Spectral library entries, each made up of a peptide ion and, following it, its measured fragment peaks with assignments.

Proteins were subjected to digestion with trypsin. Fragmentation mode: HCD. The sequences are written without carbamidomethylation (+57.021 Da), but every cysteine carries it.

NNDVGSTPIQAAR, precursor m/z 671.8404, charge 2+
120.081 | 160
129.102 | 274
130.086 | 88
133.061 | 154
136.076 | 232
147.113 | 155
169.133 | 137
175.119 | 186 (y1)
184.072 | 88
185.092 | 91
187.107 | 100
201.087 | 101
201.123 | 82
212.066 | 132 (b2-NH3)
212.103 | 89
213.159 | 100
215.139 | 151
221.058 | 150
228.134 | 132
229.093 | 290 (b2)
233.131 | 387
237.123 | 173
244.092 | 251
261.125 | 80
283.140 | 86
292.095 | 165
295.077 | 118
313.120 | 90
316.151 | 81
322.105 | 146
327.093 | 133 (b3-NH3)
329.145 | 165 (int. NDV)
344.119 | 470 (b3)
360.193 | 127
391.127 | 157
393.143 | 139
396.158 | 104
414.234 | 110
419.224 | 152
435.189 | 156
460.156 | 298
478.231 | 109
506.226 | 105
541.743 | 138
574.330 | 101
608.307 | 81
629.362 | 428
644.340 | 173
655.389 | 360 (y6)
756.431 | 110 (y7)
770.300 | 87
789.391 | 244
807.393 | 97
843.440 | 574
900.490 | 999 (y9)
914.468 | 164
952.455 | 243
999.558 | 275 (y10)
1018.497 | 135
1035.486 | 85
1082.484 | 177
1083.474 | 85
1099.494 | 148
1114.586 | 241 (y11)
Certainty: 99%

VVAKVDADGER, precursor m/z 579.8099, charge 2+
126.919 | 42
129.102 | 928
130.086 | 95
136.075 | 39
147.113 | 171
155.082 | 36
157.097 | 42
167.081 | 116
171.149 | 552 (a2)
175.119 | 248 (y1)
178.050 | 37
185.092 | 97
195.076 | 38
196.061 | 164
199.144 | 397 (b2)
200.105 | 37
200.139 | 489 (int. AK)
213.087 | 52
242.150 | 55
259.075 | 47
270.181 | 60 (b3)
277.092 | 173
299.205 | 40 (int. VAK)
303.378 | 116
315.202 | 35
331.140 | 46
348.167 | 58
361.183 | 400 (y3)
376.161 | 56
386.236 | 42
398.279 | 49 (b4)
436.707 | 38 (y8-NH3²⁺)
437.227 | 50
445.221 | 309 (y8²⁺)
472.249 | 37
480.741 | 537 (y9²⁺)
497.343 | 112 (b5)
514.784 | 37
530.272 | 140 (y10²⁺)
530.765 | 33
536.245 | 81
538.746 | 42
547.243 | 251 (y5)
561.278 | 48
562.289 | 36
570.810 | 42 (prec-H2O²⁺)
571.306 | 160
635.317 | 52
638.332 | 108
653.393 | 44
662.273 | 551 (y6)
677.353 | 99
678.343 | 33
681.854 | 34
718.357 | 101
730.375 | 115
730.865 | 40
761.341 | 999 (y7)
782.360 | 49
790.436 | 40
798.426 | 35 (b8)
889.435 | 324 (y8)
918.505 | 204
960.472 | 836 (y9)
Certainty: 99%

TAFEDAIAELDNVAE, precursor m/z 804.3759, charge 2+
120.081 | 744 (F immonium)
129.066 | 61
129.102 | 153
130.050 | 165 (y1-H2O)
136.076 | 256
145.097 | 83 (a2)
148.060 | 712 (y1)
169.097 | 58
171.113 | 52 (int. VA)
173.092 | 302 (b2)
186.124 | 156 (int. NV-CO)
187.107 | 77
197.765 | 215
201.087 | 176 (y2-H2O)
201.123 | 93 (int. LD-CO)
213.087 | 52
214.118 | 178 (int. NV)
219.097 | 999 (y2)
229.118 | 77 (int. LD)
230.077 | 262 (int. DN)
263.139 | 67
277.118 | 190 (int. FE)
285.154 | 63 (int. NVA)
300.156 | 54 (y3-H2O)
303.377 | 169
303.421 | 423
316.115 | 52 (int. EDA)
329.145 | 163 (int. DNV)
343.160 | 256 (int. LDN)
392.143 | 158 (int. FED)
414.237 | 63
429.196 | 200 (int. EDAI)
442.229 | 234 (int. LDNV)
449.203 | 63 (b4)
463.183 | 168 (int. AFED)
513.273 | 52
532.289 | 397
533.286 | 154
543.243 | 205
546.216 | 151 (b5-H2O)
553.264 | 81
564.233 | 89 (b5)
571.270 | 66
576.261 | 62
597.282 | 67
617.253 | 383 (b6-H2O)
625.282 | 184
631.355 | 78
635.265 | 397 (b6)
642.308 | 367 (y6-H2O)
647.293 | 80
648.307 | 55
696.330 | 52
720.346 | 76
730.339 | 198 (b7-H2O)
748.353 | 465 (b7)
801.372 | 167 (b8-H2O)
819.383 | 245 (b8)
835.345 | 70
858.478 | 56
930.426 | 165 (b9-H2O)
948.435 | 369 (b9)
1061.503 | 73 (b10)
1176.541 | 205 (b11)
Certainty: 99%

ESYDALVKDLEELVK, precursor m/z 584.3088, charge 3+
120.081 | 64
126.055 | 148
126.947 | 48
126.956 | 41
129.102 | 416 (y1-H2O)
130.086 | 116 (y1-NH3)
136.064 | 53
136.075 | 999 (Y immonium)
147.113 | 275 (y1)
171.076 | 149
183.149 | 42
185.128 | 49 (int. AL)
185.165 | 65
197.099 | 163
199.071 | 125 (b2-H2O)
199.181 | 34
211.145 | 41
217.081 | 40 (b2)
223.106 | 61
228.169 | 54 (y2-H2O)
242.017 | 192
246.180 | 52 (y2)
279.097 | 150 (int. YD)
300.155 | 133 (int. DAL)
325.188 | 42
339.988 | 43
349.907 | 37
350.132 | 66 (int. YDA)
356.011 | 186
357.017 | 256
431.161 | 42
477.158 | 232 (b4-H2O)
478.768 | 41 (y8-NH3²⁺)
487.283 | 251 (y8²⁺)
488.310 | 68 (y4)
497.364 | 41
536.813 | 120 (y9²⁺)
548.196 | 153 (b5-H2O)
593.357 | 131 (y10²⁺)
615.290 | 42
617.349 | 64 (y5)
628.873 | 283 (y11²⁺)
677.385 | 61 (y12-H2O²⁺)
686.387 | 420 (y12²⁺)
730.437 | 52 (y6)
767.919 | 156 (y13²⁺)
827.455 | 51 (y7-H2O)
845.458 | 389 (y7)
973.554 | 299 (y8)
1072.619 | 58 (y9)
Certainty: 99%

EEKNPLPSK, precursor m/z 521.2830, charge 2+
127.202 | 61
129.102 | 821 (y1-H2O)
130.086 | 108 (y1-NH3)
147.113 | 248 (y1)
149.045 | 54
167.056 | 166
169.052 | 33
171.149 | 59
175.119 | 29
185.092 | 80 (int. PS)
203.103 | 51
216.135 | 32 (y2-H2O)
223.063 | 34
226.119 | 29
231.098 | 91 (a2)
232.112 | 111
233.112 | 27
234.145 | 167 (y2)
239.096 | 25
240.134 | 68
241.082 | 69 (b2-H2O)
259.092 | 21 (b2)
299.062 | 408
300.061 | 180
301.059 | 405
303.378 | 86
313.186 | 128 (y3-H2O)
325.187 | 54 (int. NPL)
331.197 | 999 (y3)
346.973 | 94
361.025 | 73
369.177 | 95 (b3-H2O)
392.242 | 98 (y7²⁺)
415.039 | 20
417.035 | 140
428.251 | 25
429.252 | 28
436.257 | 22
444.281 | 49 (y4)
447.756 | 21 (y8-H2O²⁺)
453.281 | 61 (int. KNPL)
457.322 | 25
465.209 | 64
466.194 | 71
483.220 | 210 (b4-H2O)
501.230 | 63 (b4)
503.269 | 32
512.278 | 577 (prec-H2O²⁺)
541.334 | 389 (y5)
551.277 | 25
563.241 | 33
580.271 | 92 (b5-H2O)
655.376 | 239 (y6)
665.361 | 72
676.331 | 88
693.357 | 205 (b6-H2O)
709.416 | 24
710.426 | 96
779.358 | 21
780.430 | 33
781.427 | 85
783.472 | 111 (y7)
843.352 | 56
914.487 | 22
Certainty: 99%

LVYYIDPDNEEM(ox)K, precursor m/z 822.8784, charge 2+
120.081 | 80
129.102 | 91 (y1-H2O)
136.076 | 607 (Y immonium)
147.113 | 62 (y1)
173.129 | 47
175.119 | 62
182.081 | 265
185.165 | 452 (a2)
199.072 | 55
199.144 | 69
201.123 | 86 (int. ID-CO)
207.113 | 46
209.092 | 78
213.160 | 507 (b2)
217.081 | 75
229.118 | 133 (int. ID)
249.160 | 68 (int. YI-CO)
277.154 | 49 (int. YI)
279.134 | 999
294.150 | 52 (y2)
294.178 | 54
298.139 | 485
299.139 | 503 (int. YY-CO)
316.150 | 502
327.133 | 334 (int. YY)
328.185 | 69
331.201 | 127
344.143 | 78
376.223 | 383 (b3)
387.224 | 45
390.166 | 124
392.181 | 56 (int. YID)
408.178 | 68
415.219 | 401
427.182 | 141
439.683 | 65 (y7²⁺)
440.218 | 120 (int. YYI)
442.277 | 48
445.192 | 184
511.292 | 111 (a4)
516.265 | 94
526.250 | 115
539.287 | 114 (b4)
544.262 | 182
555.244 | 95 (int. YYID)
602.276 | 53 (y5-CH4SO)
611.303 | 276
666.276 | 108 (y5)
696.831 | 60
814.357 | 440 (prec-NH3²⁺)
838.407 | 75
860.348 | 49 (y7-H2O)
878.356 | 948 (y7)
929.384 | 191 (y8-CH4SO)
967.443 | 57
993.382 | 446 (y8)
1042.467 | 142 (y9-CH4SO)
1106.468 | 324 (y9)
1114.521 | 61
1205.531 | 102 (b10-NH3)
1269.530 | 170 (y10)
1282.607 | 207
1368.596 | 102 (y11-CH4SO)
1432.594 | 131 (y11)
Certainty: 99%